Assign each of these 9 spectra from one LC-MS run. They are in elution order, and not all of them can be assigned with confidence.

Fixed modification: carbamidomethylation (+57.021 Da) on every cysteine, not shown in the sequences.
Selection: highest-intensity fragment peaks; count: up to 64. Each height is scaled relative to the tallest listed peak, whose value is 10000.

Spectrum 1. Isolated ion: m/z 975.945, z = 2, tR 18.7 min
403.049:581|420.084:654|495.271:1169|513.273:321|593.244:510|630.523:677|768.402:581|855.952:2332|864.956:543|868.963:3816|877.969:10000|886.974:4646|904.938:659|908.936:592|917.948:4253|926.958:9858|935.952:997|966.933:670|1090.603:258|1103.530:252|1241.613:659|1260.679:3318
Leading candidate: AGLGSPERPPKTS(+79.97)PGS(+79.97)PR [weak]
Assigned peaks:
| m/z | ion |
|---|---|
| 926.958 | prec-H3PO4++ |
| 1260.679 | b13-H3PO4 |
| 495.271 | y5-H3PO4 |
| 966.933 | prec-H2O++ |
| 1241.613 | y11-H3PO4 |
| 768.402 | b8 |
| 593.244 | y5 |
| 1090.603 | b11 |

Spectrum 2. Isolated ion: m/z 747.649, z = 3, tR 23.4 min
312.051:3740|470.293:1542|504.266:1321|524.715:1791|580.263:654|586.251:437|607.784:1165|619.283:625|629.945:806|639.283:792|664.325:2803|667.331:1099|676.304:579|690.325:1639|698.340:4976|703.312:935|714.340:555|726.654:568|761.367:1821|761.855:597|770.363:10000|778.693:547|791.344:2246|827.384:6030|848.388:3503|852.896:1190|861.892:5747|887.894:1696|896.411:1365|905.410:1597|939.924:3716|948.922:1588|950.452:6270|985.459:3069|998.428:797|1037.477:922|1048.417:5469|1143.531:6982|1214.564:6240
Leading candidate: VM(+15.99)SSS(+79.97)NPDLAGTHSAADEEVK [moderate] / VM(+15.99)SS(+79.97)SNPDLAGTHSAADEEVK [very weak] / VM(+15.99)S(+79.97)SSNPDLAGTHSAADEEVK [very weak]
The site of the modification is ambiguous.
Assigned peaks, assuming the first:
| m/z | ion |
|---|---|
| 770.363 | y15++ |
| 1143.531 | y11 |
| 1214.564 | y12 |
| 827.384 | y16++ |
| 861.892 | y17-H3PO4++ |
| 848.388 | y8 |
| 985.459 | y9 |
| 664.325 | y13++ |
| 761.367 | y7 |
| 690.325 | y6 |
| 905.410 | y18-H3PO4++ |
| 948.922 | y19-H3PO4++ |
| 504.266 | y4 |
| 607.784 | y12++ |
| 619.283 | y5 |
| 761.855 | y15-NH3++ |

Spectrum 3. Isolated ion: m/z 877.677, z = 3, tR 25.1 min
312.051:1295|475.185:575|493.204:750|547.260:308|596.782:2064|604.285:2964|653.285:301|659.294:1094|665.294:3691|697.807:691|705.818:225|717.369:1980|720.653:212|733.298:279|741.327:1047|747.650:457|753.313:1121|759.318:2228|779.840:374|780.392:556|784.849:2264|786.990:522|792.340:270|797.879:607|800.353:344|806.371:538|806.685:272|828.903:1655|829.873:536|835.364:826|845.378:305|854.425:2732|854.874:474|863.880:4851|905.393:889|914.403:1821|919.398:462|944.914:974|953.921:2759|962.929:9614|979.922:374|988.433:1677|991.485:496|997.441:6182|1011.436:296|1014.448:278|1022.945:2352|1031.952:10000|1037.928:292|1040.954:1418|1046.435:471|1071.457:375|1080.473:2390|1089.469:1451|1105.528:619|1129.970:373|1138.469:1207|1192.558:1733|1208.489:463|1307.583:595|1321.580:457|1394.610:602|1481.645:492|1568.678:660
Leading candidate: SST(+79.97)PSS(+79.97)PTGTSSSDSGGHHIGWGER [weak] / SS(+79.97)TPSS(+79.97)PTGTSSSDSGGHHIGWGER [very weak] / S(+79.97)STPSS(+79.97)PTGTSSSDSGGHHIGWGER [very weak]
The site of the modification is ambiguous.
Assigned peaks, assuming the first:
| m/z | ion |
|---|---|
| 962.929 | y19++ |
| 997.441 | y20-H3PO4++ |
| 863.880 | y17++ |
| 604.285 | y5 |
| 953.921 | y19-H2O++ |
| 854.425 | y7 |
| 784.849 | y15++ |
| 759.318 | y22+++ |
| 596.782 | y11++ |
| 717.369 | y6 |
| 914.403 | y18++ |
| 1192.558 | y11 |
| 1089.469 | y22-H3PO4++ |
| 1040.954 | y21-H3PO4++ |
| 1138.469 | y22++ |
| 741.327 | y14++ |
| 905.393 | y18-H2O++ |
| 835.364 | y16++ |
| 697.807 | y13++ |
| 1568.678 | y15 |
| 1105.528 | y10 |
| 1394.610 | y13 |
| 1307.583 | y12 |
| 991.485 | y8 |
| 1481.645 | y14 |
| 854.874 | y17-H2O++ |
| 1046.435 | y20++ |
| 547.260 | y4 |

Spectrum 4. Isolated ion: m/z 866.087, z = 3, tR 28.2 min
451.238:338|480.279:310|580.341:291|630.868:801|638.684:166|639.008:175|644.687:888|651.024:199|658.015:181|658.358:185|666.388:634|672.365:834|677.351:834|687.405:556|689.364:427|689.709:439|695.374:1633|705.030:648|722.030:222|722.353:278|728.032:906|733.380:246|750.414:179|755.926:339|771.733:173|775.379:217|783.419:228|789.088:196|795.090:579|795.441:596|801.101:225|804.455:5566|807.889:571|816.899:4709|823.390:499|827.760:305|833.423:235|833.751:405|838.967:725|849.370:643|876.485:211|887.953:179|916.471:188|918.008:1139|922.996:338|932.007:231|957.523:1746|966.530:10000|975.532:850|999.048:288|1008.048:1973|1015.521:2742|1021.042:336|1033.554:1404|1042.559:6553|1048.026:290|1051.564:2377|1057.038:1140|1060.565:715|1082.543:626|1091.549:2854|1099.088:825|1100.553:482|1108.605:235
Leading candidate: GQLST(+79.97)PTGS(+79.97)PHLTTVHRPLPPSR [strong] / GQLS(+79.97)TPTGS(+79.97)PHLTTVHRPLPPSR [very weak]
The site of the modification is ambiguous.
Assigned peaks, assuming the first:
| m/z | ion |
|---|---|
| 966.530 | y18-H3PO4++ |
| 804.455 | y14++ |
| 1015.521 | y18++ |
| 1057.038 | y19-H3PO4++ |
| 918.008 | y17-H3PO4++ |
| 630.868 | y11++ |
| 838.967 | y15-H3PO4++ |
| 666.388 | y6 |
| 795.441 | y14-H2O++ |
| 687.405 | y12++ |
| 1100.553 | y20-H3PO4++ |
| 833.751 | prec-H3PO4+++ isotope |
| 755.926 | y13++ |
| 480.279 | y8++ |
| 580.341 | y10++ |
| 833.423 | prec-H3PO4+++ |
| 916.471 | y16++ |
| 887.953 | y15++ |

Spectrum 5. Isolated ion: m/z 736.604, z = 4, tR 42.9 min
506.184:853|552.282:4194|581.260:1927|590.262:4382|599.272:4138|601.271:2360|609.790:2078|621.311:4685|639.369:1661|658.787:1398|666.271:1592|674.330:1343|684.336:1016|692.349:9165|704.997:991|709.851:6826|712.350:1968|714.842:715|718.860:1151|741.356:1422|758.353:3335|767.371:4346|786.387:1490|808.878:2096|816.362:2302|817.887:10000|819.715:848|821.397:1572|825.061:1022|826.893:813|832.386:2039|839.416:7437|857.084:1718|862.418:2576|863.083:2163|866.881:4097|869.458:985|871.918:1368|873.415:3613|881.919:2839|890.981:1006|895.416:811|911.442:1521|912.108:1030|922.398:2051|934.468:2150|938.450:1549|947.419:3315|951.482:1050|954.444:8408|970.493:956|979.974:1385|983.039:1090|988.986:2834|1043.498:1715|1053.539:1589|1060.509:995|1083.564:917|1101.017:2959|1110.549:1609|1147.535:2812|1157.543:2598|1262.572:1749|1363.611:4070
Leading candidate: LFLDHDKTLQTDSIDS(+79.97)FETQRTPR [weak] / LFLDHDKTLQTDSIDSFETQRT(+79.97)PR [very weak] / LFLDHDKTLQTDSIDSFET(+79.97)QRTPR [very weak]
The site of the modification is ambiguous.
Assigned peaks, assuming the first:
| m/z | ion |
|---|---|
| 817.887 | y14-H3PO4++ |
| 709.851 | y12-H3PO4++ |
| 767.371 | y13-H3PO4++ |
| 552.282 | y9-H3PO4++ |
| 866.881 | y14++ |
| 881.919 | y15-H3PO4++ |
| 988.986 | y17-H3PO4++ |
| 601.271 | y9++ |
| 816.362 | y13++ |
| 609.790 | y10-H3PO4++ |
| 922.398 | y15-NH3++ |
| 639.369 | y5-H2O |
| 1110.549 | y19-H3PO4++ |
| 938.450 | y16-H3PO4++ |
| 741.356 | b6 |
| 658.787 | y10++ |
| 979.974 | b17-H3PO4++ |
| 871.918 | b15++ |
| 869.458 | b7 |
| 970.493 | b8 |
| 1083.564 | b9 |

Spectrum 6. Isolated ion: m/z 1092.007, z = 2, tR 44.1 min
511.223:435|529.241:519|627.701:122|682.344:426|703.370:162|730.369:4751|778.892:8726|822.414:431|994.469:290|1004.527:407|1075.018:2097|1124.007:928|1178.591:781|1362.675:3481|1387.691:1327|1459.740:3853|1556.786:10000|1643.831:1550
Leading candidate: AGS(+79.97)PFSPPPSSSSLTGEAAISR [strong]
Assigned peaks:
| m/z | ion |
|---|---|
| 1556.786 | y16 |
| 778.892 | y16++ |
| 730.369 | y15++ |
| 1459.740 | y15 |
| 1362.675 | y14 |
| 1643.831 | y17 |
| 1178.591 | y12 |
| 529.241 | b6-H3PO4 |
| 822.414 | y17++ |
| 1004.527 | y10 |
| 994.469 | b11-H3PO4 |
| 703.370 | y7 |

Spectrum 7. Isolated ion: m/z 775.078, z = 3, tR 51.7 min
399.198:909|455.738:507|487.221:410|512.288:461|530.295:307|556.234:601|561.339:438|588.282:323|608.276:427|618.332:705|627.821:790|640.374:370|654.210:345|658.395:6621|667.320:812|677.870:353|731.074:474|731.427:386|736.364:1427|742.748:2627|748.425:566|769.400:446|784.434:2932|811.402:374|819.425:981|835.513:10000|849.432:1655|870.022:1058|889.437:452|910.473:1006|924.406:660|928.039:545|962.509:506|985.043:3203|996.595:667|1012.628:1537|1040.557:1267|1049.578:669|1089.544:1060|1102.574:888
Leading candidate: KQDDS(+79.97)PPRPIIGPALPPGFIK [strong]
Assigned peaks:
| m/z | ion |
|---|---|
| 835.513 | y16++ |
| 658.395 | y6 |
| 985.043 | y19-H3PO4++ |
| 784.434 | b15-H3PO4++ |
| 1089.544 | y20-NH3++ |
| 870.022 | y17-H3PO4++ |
| 996.595 | y10 |
| 556.234 | b5-H3PO4 |
| 512.288 | internal PPGFI |
| 769.400 | prec-NH3+++ |
| 561.339 | y5 |
| 487.221 | b4 |
| 654.210 | b5 |

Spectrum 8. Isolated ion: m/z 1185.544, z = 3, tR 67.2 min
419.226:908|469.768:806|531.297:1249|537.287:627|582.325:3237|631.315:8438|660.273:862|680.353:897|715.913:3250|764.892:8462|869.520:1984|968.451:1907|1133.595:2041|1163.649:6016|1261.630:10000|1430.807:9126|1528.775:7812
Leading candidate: SGEVDATSDQEES(+79.97)VAWALAPAVPQS(+79.97)PLKNELR [very weak] / SGEVDATS(+79.97)DQEESVAWALAPAVPQS(+79.97)PLKNELR [very weak] / S(+79.97)GEVDATSDQEESVAWALAPAVPQS(+79.97)PLKNELR [very weak] / SGEVDAT(+79.97)SDQEESVAWALAPAVPQS(+79.97)PLKNELR [very weak]
The site of the modification is ambiguous.
Assigned peaks, assuming the first:
| m/z | ion |
|---|---|
| 1261.630 | y10 |
| 1430.807 | y13-H3PO4 |
| 764.892 | y13++ |
| 631.315 | y10++ |
| 1528.775 | y13 |
| 1163.649 | y10-H3PO4 |
| 715.913 | y13-H3PO4++ |
| 582.325 | y10-H3PO4++ |
| 869.520 | y7 |
| 531.297 | y4 |
| 660.273 | b7 |
| 469.768 | y8-H3PO4++ |

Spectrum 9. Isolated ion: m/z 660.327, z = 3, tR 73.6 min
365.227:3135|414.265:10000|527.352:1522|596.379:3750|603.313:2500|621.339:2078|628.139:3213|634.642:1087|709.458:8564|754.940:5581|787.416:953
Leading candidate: QQPPLGPSSS(+79.97)LLS(+79.97)LPGLK [very weak] / QQPPLGPSS(+79.97)SLLS(+79.97)LPGLK [very weak] / QQPPLGPS(+79.97)SSLLS(+79.97)LPGLK [very weak]
The site of the modification is ambiguous.
Assigned peaks, assuming the first:
| m/z | ion |
|---|---|
| 414.265 | y4 |
| 709.458 | y7-H3PO4 |
| 596.379 | y6-H3PO4 |
| 603.313 | b6-H2O |
| 621.339 | b6 |
| 527.352 | y5 |
| 787.416 | b8-H2O |

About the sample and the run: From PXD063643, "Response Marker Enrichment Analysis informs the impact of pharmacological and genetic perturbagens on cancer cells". Species: Homo sapiens. This study builds and validates an enrichment method, Response Marker Enrichment Analysis, for inferring the effects of drugs on cancer cells from proteomics data. In this phosphoproteomics set, three acute myeloid leukaemia cell lines (P31/FUJ, MV4-11, HL-60) were treated with cytarabine for 2, 6 or 24 hours or left as controls, in triplicate, to build compound activity marker signatures. Conditions of this sample: strain: P31/FUJ; material: acute myeloid leukaemia cell line cells; health: acute myeloid leukaemia; extract: phosphopeptide enrichment (TiO2). The peptides result from digestion with trypsin. Recorded on Q Exactive.